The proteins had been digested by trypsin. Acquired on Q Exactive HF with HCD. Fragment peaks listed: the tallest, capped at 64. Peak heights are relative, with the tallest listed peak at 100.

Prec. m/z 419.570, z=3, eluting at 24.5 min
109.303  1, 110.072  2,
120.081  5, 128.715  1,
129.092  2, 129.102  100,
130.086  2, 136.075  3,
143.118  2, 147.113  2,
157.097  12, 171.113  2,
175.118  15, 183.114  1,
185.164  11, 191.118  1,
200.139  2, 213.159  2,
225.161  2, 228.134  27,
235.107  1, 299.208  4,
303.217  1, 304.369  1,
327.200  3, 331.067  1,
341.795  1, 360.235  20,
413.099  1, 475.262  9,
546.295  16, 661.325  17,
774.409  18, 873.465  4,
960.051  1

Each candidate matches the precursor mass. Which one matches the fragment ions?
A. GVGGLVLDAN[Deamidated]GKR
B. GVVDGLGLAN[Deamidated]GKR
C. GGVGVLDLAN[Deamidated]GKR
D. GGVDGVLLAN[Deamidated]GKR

Choose A, GVGGLVLDAN[Deamidated]GKR.

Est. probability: 99%
Identified fragments: 129.102 -> a2, 143.118 -> GL-CO internal, 157.097 -> b2, 171.113 -> GL internal, 175.118 -> y1, 185.164 -> LV-CO internal, 213.159 -> LV internal, 228.134 -> GGL internal, 303.217 -> y2, 327.200 -> VGGL internal, 360.235 -> y3, 475.262 -> y4, 546.295 -> y5, 661.325 -> y6, 774.409 -> y7